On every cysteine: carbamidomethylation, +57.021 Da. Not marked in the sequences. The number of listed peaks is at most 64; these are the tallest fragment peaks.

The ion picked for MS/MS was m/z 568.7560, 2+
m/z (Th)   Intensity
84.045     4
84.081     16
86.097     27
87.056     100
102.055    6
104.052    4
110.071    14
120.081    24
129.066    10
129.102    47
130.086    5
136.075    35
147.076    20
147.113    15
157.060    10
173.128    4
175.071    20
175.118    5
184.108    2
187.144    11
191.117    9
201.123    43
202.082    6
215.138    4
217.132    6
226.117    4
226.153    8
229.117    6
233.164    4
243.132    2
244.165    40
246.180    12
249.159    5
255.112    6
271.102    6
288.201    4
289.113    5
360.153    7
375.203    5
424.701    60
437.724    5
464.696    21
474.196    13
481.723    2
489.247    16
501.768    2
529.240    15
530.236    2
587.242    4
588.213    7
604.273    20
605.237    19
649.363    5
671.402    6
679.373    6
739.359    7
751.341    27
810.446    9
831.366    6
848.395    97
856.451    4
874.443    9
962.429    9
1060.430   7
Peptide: SSNPFDNMPK
Assignment confidence: 0.99
Alternatives: none
Modifications: none | Formula: C48H73N13O17S | Precursor error: +0.6 ppm | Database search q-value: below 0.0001 | Protein: Elongation factor 1-gamma (103316711, A0A7M7H607) | Position in protein: 266-275 | Organism: Nasonia vitripennis | Measured neutral mass: 1135.497 Da | Order not fixed by the main ion series: none
Peak labels:
N immonium	87.056
y7	848.395
y7^2+	424.701
y1-H2O	129.102
y2	244.165
y6	751.341
F immonium	120.081
a2	147.076
b2	175.071
y5	604.273
int PFDNM	605.237
K-NH3 immonium	84.081
y4	489.247
y1	147.113
int NPFD	474.196
b2-H2O	157.060
y8	962.429
y2-H2O	226.153
int PFD	360.153
y7-NH3	831.366
int SN	202.082
b3-H2O	271.102
y3	375.203
b3	289.113
y1-NH3	130.086
M immonium	104.052
y5-NH3	587.242
y8^2+	481.723

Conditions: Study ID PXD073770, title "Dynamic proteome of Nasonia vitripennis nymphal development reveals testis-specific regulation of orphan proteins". The sample comes from Nasonia vitripennis. Proteins were cut into peptides with trypsin. What were the spectra measured on? Q Exactive HF.